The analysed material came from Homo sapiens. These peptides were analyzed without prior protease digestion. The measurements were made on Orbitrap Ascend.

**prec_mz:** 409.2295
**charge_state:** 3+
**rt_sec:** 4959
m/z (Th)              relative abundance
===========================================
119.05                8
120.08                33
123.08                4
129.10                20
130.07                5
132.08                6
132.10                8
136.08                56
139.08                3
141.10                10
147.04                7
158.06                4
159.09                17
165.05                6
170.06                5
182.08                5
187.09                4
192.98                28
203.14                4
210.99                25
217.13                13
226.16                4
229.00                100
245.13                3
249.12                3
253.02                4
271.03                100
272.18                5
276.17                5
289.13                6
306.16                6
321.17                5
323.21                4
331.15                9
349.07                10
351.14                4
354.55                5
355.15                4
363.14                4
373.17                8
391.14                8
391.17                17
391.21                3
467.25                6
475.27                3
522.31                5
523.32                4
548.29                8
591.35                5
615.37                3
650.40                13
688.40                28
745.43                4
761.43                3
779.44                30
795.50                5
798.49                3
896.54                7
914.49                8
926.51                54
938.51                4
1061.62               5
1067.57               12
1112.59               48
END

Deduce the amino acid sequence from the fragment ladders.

The 3+ precursor ion, m/z 409.2295, has neutral mass 1224.667 Da.

We read the y series from the C-terminus, starting from water plus a proton (19.018):
y1 182.08: +163.06 = Y
y ion 522.31: +340.23 = a gap (residues unknown)
y ion 650.40: +128.09 = K
y ion 779.44: +129.04 = E
y ion 926.51: +147.07 = F
y ion 1112.59: +186.08 = W
The last y ion falls 113.08 short of MH+, which corresponds to L/I

From these steps alone: LWFEK[gap 340.23]Y. Each L may be isoleucine.

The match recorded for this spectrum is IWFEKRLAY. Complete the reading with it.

The gap of 340.23 is RLA, calculated 340.222.
Its calculated mass is 1224.666 Da, and the precursor gives 1224.667.

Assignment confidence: 99%
Matched peaks: 120.08 -> imm(F); 136.08 -> imm(Y); 159.09 -> imm(W); 182.08 -> y1+; 272.18 -> a2+; 522.31 -> y4+; 548.29 -> y8-NH3++; 650.40 -> y5+; 761.43 -> y6-H2O+; 779.44 -> y6+; 926.51 -> y7+; 1112.59 -> y8+